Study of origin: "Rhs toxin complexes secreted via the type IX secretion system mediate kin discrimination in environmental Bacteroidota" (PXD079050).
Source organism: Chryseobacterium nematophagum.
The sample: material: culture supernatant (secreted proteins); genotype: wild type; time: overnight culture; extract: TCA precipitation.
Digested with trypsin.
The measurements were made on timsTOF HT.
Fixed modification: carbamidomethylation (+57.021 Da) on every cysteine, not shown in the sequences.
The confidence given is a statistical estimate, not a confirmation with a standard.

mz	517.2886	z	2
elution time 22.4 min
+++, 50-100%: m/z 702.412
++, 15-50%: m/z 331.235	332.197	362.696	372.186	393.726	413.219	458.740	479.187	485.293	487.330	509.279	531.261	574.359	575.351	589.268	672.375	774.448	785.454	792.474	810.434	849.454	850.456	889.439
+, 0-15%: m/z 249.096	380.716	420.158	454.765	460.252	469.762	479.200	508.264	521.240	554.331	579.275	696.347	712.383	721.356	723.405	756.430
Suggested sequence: ALM[Oxidation]QSGVIAK, probability 99%
Modifications: oxidation on M3
Chemical formula: C44H80N12O14S
Calculated mass: 1032.5638 Da
Precursor error: -1.1 ppm
Explained intensity: 34%
Cleavages seen: 5 of 9
Taxon: Chryseobacterium nematophagum
Residues the ladder does not order: A1-L2, G6-V7, I8-K10
Annotated peaks: 331.24: y3; 420.16: int. M[Oxidation]QSG; 485.29: precursor-CH4SO^2; 487.33: y5; 574.36: y6; 702.41: y7; 785.45: y8-CH4SO; 849.45: y8